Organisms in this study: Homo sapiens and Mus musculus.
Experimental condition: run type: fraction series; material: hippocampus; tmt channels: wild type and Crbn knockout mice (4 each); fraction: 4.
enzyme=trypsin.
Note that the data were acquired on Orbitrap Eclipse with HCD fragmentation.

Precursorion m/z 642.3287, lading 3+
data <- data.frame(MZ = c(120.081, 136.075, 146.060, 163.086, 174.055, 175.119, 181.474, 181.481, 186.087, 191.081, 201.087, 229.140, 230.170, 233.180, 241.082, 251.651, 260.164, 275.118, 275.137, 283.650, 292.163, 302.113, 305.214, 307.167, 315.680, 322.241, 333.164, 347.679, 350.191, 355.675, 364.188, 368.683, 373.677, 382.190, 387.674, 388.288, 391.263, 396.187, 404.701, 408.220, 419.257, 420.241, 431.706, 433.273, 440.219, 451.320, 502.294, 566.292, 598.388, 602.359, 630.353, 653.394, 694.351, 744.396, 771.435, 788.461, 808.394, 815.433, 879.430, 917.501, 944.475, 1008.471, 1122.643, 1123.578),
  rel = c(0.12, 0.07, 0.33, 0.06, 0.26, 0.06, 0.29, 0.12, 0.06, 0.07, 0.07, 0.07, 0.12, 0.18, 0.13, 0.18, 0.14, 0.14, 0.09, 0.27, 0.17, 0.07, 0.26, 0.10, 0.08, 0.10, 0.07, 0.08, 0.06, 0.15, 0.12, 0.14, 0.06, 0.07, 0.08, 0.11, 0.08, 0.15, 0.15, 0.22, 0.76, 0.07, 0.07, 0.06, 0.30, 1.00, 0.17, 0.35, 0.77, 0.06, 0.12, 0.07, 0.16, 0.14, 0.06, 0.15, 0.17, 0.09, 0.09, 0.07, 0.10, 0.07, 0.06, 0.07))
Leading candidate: [TMTpro]-NM[Oxidation]QNAEEW[Trp->Kynurenin]FK[TMTpro]
ID confidence: very likely
Mods: a TMTpro tag on the N-terminus, oxidation on M2, oxidation to kynurenine on W8 and a TMTpro tag on K10 | Molecular formula: C72[13C]14H131N17[15N]4O26S | Theoretical neutral mass: 1923.9646 Da | Share of listed intensity explained: 47% | Backbone bonds with an ion: 9 of 9 | Order not shown by the fragments: none
Fragment annotation: 451.320 y1, 598.388 y2, 788.461 y3, 917.501 y4, 419.257 b1, 566.292 b2, 694.351 b3, 808.394 b4, 879.430 b5, 1008.471 b6, 771.435 y3-NH3, 502.294 b2-CH4SO, 630.353 b3-CH4SO, 744.396 b4-CH4SO, 815.433 b5-CH4SO, 944.475 b6-CH4SO, 391.263 a1, 120.081 imm(F), 305.214 tag ion